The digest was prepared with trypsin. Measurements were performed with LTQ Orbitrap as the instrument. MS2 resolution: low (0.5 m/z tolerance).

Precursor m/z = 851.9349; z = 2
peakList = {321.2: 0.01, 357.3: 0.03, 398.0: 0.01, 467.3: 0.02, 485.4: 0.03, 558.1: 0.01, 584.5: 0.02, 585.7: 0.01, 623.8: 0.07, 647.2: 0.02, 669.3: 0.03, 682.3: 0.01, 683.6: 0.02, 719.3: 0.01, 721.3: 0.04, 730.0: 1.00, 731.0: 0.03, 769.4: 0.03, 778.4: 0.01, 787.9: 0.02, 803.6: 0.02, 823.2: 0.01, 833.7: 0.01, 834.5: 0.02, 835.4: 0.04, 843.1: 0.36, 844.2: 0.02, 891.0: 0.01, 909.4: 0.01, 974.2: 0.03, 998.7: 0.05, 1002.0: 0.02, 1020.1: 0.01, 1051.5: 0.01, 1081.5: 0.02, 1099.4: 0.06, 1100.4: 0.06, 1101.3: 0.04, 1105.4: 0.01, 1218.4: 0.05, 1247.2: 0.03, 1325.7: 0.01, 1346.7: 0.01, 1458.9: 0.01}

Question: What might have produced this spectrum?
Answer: EDPDFTWEVVKPLK, 99%

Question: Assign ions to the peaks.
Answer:
357.3,y3
485.4,y4
584.5,y5
683.6,y6
998.7,y8
623.8,y10++
730.0,y12++
1218.4,b10
1081.5,y9-H2O
843.1,p-H2O++
585.7,y5 iso1